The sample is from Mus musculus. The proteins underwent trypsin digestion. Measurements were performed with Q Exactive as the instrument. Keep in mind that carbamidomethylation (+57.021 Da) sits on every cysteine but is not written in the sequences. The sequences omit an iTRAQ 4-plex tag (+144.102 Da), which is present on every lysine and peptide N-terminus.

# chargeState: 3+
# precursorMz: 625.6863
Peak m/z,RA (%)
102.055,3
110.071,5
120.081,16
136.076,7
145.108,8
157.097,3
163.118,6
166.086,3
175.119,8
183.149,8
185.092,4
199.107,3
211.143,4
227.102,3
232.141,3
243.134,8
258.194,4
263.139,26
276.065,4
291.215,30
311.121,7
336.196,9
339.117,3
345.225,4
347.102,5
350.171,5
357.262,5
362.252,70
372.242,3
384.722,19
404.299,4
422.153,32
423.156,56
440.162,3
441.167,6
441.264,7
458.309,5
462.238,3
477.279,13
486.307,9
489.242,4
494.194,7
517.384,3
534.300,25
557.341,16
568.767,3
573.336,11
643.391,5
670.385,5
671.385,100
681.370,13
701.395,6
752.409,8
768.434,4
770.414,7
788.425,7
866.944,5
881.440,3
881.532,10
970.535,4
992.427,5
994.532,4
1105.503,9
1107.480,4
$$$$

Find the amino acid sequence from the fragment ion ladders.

The precursor at m/z 625.6863, charge 3+, has a neutral mass of 1874.037 Da.

Take water plus a proton (19.018) as the start and read the y series from the C-terminus:
y1 291.215: +272.197 = K(+144.10)
y2 362.252: +71.037 = A
y3 477.279: +115.027 = a gap consistent with D
y4 534.300: +57.021 = G
y5 681.370: +147.070 = F
y6 752.409: +71.039 = A
y8 994.532: +242.123 = possibly E + L/I (order not shown)
End of the y ladder to MH+: 880.51 = residues left unassigned

b series, reading in from the N-terminus, initial value a proton (1.007):
b1 258.194: +257.187 = L/I with the terminal +144.10
b2 357.262: +99.068 = V
b3 486.307: +129.045 = E
b4 557.341: +71.034 = A
b5 671.385: +114.044 = N
b6 768.434: +97.049 = P

Given the precursor mass, the b ion at 768.434 and the y ion at 994.532 break bonds that are 113.09 apart: L/I

Reading, N- to C-terminus: LVEANPL[242.123 Da]AFG[115.027 Da]AK (unresolved stretches are given as masses). Each L may be isoleucine.

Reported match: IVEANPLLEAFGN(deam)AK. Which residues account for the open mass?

242.123: LE, 242.127 by calculation
115.027: N(deam), 115.027 by calculation
Calculated mass 1874.039 Da; observed 1874.037 Da.

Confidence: 99%
Matched peaks: 102.055 imm. E, 120.081 imm. F, 145.108 cleaved tag, 183.149 internal PL-CO, 211.143 internal PL, 243.134 internal LE, 258.194 b1+, 291.215 y1+, 345.225 y2-NH3+, 357.262 b2+, 362.252 y2+, 458.309 a3+, 477.279 y3+, 486.307 b3+, 534.300 y4+, 557.341 b4+, 643.391 a5+, 671.385 b5+, 681.370 y5+, 752.409 y6+, 768.434 b6+, 994.532 y8+